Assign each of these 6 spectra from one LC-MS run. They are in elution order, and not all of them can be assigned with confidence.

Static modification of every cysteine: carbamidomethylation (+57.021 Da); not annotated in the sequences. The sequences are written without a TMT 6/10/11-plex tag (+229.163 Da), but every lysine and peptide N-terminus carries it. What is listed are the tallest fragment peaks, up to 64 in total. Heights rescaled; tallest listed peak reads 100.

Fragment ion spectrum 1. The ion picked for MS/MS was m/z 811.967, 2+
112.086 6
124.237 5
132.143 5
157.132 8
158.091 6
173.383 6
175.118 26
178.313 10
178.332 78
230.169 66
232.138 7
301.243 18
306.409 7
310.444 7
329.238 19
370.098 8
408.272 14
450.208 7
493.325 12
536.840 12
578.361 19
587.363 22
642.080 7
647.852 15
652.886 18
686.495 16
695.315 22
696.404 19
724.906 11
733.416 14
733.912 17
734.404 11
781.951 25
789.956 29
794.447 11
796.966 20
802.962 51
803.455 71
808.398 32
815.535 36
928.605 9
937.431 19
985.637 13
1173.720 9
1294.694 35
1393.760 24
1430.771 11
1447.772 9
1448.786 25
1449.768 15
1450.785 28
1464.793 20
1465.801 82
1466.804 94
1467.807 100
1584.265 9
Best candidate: VKEIGSTMSGR
Assignment confidence: 99%
Mods: only the fixed ones; Cleavages seen: 10 of 10
Explained peaks:
175.12,y1
232.14,y2
450.21,y4
695.32,y7
808.40,y8
937.43,y9
1294.69,y10
647.85,y10²⁺
329.24,b1
686.50,b2
815.54,b3
928.61,b4
985.64,b5
493.33,b5²⁺
536.84,b6²⁺
1173.72,b7
587.36,b7²⁺
652.89,b8²⁺
696.40,b9²⁺
724.91,b10²⁺
158.09,y1-NH3
578.36,b7-H2O²⁺
301.24,a1
802.96,precursor-H2O²⁺
803.46,precursor-NH3²⁺
112.09,R-NH3 immonium
230.17,whole tag

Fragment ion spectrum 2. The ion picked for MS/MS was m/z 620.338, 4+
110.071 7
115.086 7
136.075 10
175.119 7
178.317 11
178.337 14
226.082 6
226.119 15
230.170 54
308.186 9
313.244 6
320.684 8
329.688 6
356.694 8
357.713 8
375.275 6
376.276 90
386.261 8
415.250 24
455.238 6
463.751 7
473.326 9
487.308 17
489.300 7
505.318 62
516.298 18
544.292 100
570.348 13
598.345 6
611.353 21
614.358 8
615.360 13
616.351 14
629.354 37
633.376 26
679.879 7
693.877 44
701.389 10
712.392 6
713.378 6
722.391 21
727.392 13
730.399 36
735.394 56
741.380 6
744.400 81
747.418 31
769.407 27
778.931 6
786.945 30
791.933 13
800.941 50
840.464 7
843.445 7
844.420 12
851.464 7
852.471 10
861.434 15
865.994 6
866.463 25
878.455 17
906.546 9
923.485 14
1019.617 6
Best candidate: GQEPQMKETIMNQEK
Assignment confidence: 99%
Mods: only the fixed ones; Cleavages seen: 11 of 14
Explained peaks:
376.28,y1
505.32,y2
633.38,y3
747.42,y4
878.46,y5
415.25,b2
544.29,b3
769.41,b5
629.35,b7²⁺
693.88,b8²⁺
744.40,b9²⁺
800.94,b10²⁺
866.46,b11²⁺
923.49,b12²⁺
487.31,y2-H2O
615.36,y3-H2O
616.35,y3-NH3
308.19,y3-H2O²⁺
730.40,y4-NH3
861.43,y5-NH3
735.39,b9-H2O²⁺
791.93,b10-H2O²⁺
516.30,a3
226.12,internal PQ
230.17,whole tag

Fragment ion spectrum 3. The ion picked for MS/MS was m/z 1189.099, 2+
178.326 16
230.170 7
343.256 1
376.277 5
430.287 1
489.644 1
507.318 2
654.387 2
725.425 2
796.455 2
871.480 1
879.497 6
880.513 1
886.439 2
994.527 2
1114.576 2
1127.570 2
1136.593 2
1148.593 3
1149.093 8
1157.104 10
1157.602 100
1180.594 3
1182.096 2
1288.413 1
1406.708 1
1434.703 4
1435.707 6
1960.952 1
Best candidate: LAEQAERYEDM[Oxidation]AAFMK
Assignment confidence: 90%
Mods: oxidation on M11; Cleavages seen: 8 of 15
Explained peaks:
376.28,y1
507.32,y2
654.39,y3
725.43,y4
796.46,y5
343.26,b1
871.48,b6
1434.70,b10
879.50,y6-CH4SO
994.53,y7-CH4SO
1406.71,a10
1157.10,precursor-CH4SO²⁺
1180.59,precursor-NH3²⁺
230.17,whole tag
1435.71,b10 M+1

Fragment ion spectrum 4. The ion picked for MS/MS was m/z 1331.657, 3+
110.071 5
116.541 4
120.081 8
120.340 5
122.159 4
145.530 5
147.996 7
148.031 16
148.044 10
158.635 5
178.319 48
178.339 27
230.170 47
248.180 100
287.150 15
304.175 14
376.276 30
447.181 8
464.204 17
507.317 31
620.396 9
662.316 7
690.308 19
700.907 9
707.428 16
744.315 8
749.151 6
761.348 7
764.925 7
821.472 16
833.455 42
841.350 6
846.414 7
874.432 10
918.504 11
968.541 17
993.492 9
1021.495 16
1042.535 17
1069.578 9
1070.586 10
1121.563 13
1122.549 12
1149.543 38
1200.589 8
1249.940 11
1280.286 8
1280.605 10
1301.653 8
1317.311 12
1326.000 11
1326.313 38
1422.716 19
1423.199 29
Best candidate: FRCPEALFQPSFLGMESCGIHETTFNSIMK
Assignment confidence: 60%
Other contenders: something unlisted, probability 40%
Explained peaks:
376.28,y1
507.32,y2
620.40,y3
707.43,y4
821.47,y5
968.54,y6
1069.58,y7
110.07,H immonium
120.08,F immonium
230.17,whole tag
1070.59,y7 M+1

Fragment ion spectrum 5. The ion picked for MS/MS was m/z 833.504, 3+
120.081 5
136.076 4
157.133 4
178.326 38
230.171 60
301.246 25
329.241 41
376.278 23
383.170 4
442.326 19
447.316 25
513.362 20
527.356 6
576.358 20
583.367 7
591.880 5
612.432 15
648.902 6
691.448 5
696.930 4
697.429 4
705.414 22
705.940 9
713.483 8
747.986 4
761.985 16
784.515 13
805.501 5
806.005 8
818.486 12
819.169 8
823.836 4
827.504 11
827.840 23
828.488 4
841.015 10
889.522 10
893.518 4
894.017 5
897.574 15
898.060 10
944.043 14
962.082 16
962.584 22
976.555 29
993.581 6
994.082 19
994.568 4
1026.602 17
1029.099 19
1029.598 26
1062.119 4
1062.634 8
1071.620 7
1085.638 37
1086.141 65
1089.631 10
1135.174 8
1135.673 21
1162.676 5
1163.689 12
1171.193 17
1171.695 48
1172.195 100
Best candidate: VLAVTAIRENLISALEEAK
Assignment confidence: 99%
Mods: only the fixed ones; Cleavages seen: 16 of 18
Explained peaks:
376.28,y1
447.32,y2
576.36,y3
818.49,y5
889.52,y6
976.56,y7
1089.63,y8
893.52,y14²⁺
944.04,y15²⁺
993.58,y16²⁺
1029.10,y17²⁺
1085.64,y18²⁺
329.24,b1
442.33,b2
513.36,b3
612.43,b4
713.48,b5
784.52,b6
527.36,b8²⁺
591.88,b9²⁺
648.90,b10²⁺
761.99,b12²⁺
805.50,b13²⁺
841.02,b14²⁺
962.08,b16²⁺
1026.60,b17²⁺
1062.12,b18²⁺
1071.62,y8-H2O
583.37,b9-NH3²⁺
696.93,b11-NH3²⁺
301.25,a1
827.50,precursor-H2O³⁺
827.84,precursor-NH3³⁺
230.17,whole tag
697.43,b11-NH3²⁺ M+1
806.01,b13²⁺ M+1
894.02,y14²⁺ M+1
962.58,b16²⁺ M+1
1029.60,y17²⁺ M+1
1086.14,y18²⁺ M+1

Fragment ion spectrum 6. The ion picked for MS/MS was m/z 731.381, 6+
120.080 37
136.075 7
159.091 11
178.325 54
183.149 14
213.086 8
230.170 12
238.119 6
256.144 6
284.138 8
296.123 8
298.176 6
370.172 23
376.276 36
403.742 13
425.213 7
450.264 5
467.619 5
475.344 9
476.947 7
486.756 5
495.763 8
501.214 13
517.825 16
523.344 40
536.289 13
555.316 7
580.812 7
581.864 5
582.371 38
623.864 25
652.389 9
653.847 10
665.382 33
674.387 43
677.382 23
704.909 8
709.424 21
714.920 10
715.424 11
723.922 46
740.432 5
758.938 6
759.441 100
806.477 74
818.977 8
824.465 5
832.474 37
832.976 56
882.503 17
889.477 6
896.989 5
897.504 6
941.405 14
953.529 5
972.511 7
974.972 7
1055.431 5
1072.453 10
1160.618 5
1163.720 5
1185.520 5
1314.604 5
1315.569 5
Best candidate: KIGYNPDTVAFVPISGWNGDNMLEPSANMPWFK
Assignment confidence: 90%
Mods: only the fixed ones; Cleavages seen: 12 of 32
Explained peaks:
376.28,y1
523.34,y2
709.42,y3
806.48,y4
403.74,y4²⁺
653.85,y9²⁺
517.83,b5²⁺
623.86,b7²⁺
674.39,b8²⁺
723.92,b9²⁺
759.44,b10²⁺
832.98,b11²⁺
882.50,b12²⁺
665.38,b8-H2O²⁺
714.92,b9-H2O²⁺
824.47,b11-NH3²⁺
213.09,internal PD
256.14,internal PW-CO
284.14,internal PW
298.18,internal PIS
370.17,internal PSAN
501.21,internal PSANM
120.08,F immonium
136.08,Y immonium
159.09,W immonium
230.17,whole tag
715.42,b9-H2O²⁺ M+1

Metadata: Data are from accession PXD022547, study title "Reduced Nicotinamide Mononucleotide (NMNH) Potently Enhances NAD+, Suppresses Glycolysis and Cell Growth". The sample was sourced from Homo sapiens. The sample: material: cultured cells. The protease used was trypsin. The mass spectrometer used was Orbitrap Fusion Lumos, with HCD as the fragmentation method.